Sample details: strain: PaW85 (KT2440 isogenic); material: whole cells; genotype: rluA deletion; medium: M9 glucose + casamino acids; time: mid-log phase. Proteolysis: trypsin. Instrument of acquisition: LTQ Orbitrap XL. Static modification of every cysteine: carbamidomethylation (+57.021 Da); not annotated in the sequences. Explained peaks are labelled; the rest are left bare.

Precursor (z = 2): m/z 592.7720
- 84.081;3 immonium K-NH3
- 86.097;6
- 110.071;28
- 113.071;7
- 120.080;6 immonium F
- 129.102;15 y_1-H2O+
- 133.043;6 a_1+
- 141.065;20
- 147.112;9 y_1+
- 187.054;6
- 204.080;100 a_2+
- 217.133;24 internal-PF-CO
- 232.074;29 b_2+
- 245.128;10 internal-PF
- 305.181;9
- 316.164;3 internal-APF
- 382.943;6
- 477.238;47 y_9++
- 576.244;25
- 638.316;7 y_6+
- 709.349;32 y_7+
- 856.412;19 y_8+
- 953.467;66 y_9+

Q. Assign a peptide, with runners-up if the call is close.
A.
1. CAPFAAYAGEK 99%

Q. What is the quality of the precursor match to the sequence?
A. From the calculated m/z, 592.7739, an error of -3.2 ppm follows.

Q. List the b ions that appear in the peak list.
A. b2.

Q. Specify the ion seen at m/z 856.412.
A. You are looking at y_8+ at m/z 856.412, which corresponds to the last 8 residues (FAAYAGEK), charge 1+.

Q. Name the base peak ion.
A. Identity of m/z 204.080: a_2+ - the first 2 residues (CA), charge 1+, minus CO.